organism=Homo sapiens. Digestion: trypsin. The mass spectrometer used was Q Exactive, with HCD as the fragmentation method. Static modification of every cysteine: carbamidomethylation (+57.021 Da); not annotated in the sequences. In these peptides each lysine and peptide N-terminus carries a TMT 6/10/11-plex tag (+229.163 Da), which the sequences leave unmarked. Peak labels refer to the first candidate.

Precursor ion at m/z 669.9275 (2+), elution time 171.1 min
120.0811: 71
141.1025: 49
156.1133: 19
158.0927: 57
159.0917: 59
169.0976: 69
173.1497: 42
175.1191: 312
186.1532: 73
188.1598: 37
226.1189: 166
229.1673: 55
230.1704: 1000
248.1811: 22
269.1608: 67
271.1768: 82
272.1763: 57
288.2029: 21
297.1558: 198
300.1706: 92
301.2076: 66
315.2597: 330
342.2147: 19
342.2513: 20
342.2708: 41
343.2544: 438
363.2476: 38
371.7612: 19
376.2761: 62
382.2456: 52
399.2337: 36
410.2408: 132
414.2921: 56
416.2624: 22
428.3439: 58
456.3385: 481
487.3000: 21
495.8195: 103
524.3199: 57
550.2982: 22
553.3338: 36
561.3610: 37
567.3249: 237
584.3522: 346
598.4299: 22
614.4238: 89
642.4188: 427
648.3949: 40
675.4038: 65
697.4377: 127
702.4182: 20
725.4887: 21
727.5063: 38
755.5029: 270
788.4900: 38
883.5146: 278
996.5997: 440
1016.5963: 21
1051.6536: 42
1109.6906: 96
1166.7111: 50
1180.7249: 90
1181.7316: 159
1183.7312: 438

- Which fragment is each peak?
  m/z 141.10: internal-PA-CO
m/z 158.09: y1-NH3
m/z 159.09: immonium W
m/z 169.10: internal-PA
m/z 175.12: y1
m/z 226.12: internal-PAG
m/z 230.17: whole tag
m/z 271.18: y2-NH3
m/z 272.18: internal-LW-CO
m/z 288.20: y2
m/z 297.16: internal-PAGA
m/z 300.17: internal-LW
m/z 315.26: a1
m/z 342.21: y3-NH3
m/z 343.25: b1
m/z 399.23: y4-NH3
m/z 410.24: internal-PAGAL
m/z 416.26: y4
m/z 428.34: a2
m/z 456.34: b2
m/z 487.30: y5
m/z 567.32: y6-NH3
m/z 584.35: y6
m/z 614.42: a3
m/z 642.42: b3
m/z 697.44: y7
m/z 727.51: a4
m/z 755.50: b4
m/z 883.51: y8
m/z 996.60: y9
m/z 1051.65: b8

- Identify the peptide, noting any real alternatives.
  ILWIPAGALR
Certainty: high, 99%

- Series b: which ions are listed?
  b1, b2, b3, b4 and b8.

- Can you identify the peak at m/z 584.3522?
  mz=584.3522; ion=y6; description=the last 6 residues (PAGALR), charge 1+